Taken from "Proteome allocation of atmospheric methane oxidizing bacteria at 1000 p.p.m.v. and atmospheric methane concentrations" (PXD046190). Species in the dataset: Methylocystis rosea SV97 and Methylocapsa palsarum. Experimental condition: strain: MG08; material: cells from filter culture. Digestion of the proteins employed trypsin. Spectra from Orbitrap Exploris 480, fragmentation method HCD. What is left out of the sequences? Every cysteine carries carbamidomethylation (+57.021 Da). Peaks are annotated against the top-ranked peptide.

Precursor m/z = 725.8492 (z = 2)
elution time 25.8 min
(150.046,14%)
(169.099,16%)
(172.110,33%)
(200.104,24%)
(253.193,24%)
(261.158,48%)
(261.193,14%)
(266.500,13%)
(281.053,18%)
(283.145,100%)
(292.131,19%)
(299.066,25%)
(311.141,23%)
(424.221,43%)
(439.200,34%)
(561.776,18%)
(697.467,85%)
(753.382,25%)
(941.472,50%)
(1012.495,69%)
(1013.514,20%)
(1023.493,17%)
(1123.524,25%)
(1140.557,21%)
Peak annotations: none made
Candidates: unassigned
Neutral mass: 1449.684 Da